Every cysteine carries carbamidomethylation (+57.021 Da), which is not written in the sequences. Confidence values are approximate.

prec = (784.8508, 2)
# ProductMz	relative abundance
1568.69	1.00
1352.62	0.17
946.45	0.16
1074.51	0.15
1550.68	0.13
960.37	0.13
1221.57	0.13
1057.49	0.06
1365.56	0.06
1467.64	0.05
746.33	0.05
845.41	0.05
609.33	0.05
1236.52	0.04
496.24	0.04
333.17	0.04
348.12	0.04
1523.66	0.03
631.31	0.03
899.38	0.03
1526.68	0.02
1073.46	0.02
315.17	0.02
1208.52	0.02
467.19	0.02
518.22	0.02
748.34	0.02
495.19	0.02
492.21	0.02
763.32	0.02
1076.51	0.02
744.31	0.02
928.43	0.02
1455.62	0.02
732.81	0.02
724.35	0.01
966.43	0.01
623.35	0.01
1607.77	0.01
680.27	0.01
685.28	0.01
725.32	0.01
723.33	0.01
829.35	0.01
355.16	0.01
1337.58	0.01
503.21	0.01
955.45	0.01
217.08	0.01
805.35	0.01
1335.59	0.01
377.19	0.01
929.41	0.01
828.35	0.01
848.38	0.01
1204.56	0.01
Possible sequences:
#1 TDMFQTVDLYEGK with a sodium ion in place of a proton (+21.982 Da) (unlocalised) (confidence 90%)
Measured neutral mass: 1567.687 Da
What each peak is: b2 217.08, y3-H2O 315.17, y3 333.17, b3 348.12, a4 467.19, b4 495.19, y4 496.24, y5 609.33, y12-H2O^2 725.32, y6 746.33, b7-H2O 805.35, y7 845.41, y8-H2O 928.43, y8-NH3 929.41, y8 946.45, b8 960.37, y9-NH3 1057.49, b9 1073.46, y9 1074.51, y10 1221.57, b10 1236.52, y11-NH3 1335.59, y11 1352.62, b11 1365.56, y12 1467.64, precursor 1568.69

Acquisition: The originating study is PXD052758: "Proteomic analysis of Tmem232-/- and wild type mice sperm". Organism(s): Mus musculus. The sample: material: sperm from caudal epididymis; time: 8 weeks old; multiplexed genotypes: Tmem232 knockout and wild type. Proteolysis: trypsin. Recorded on timsTOF Pro. Processing: isotope clusters collapsed and converted to charge 1; other peaks left as measured.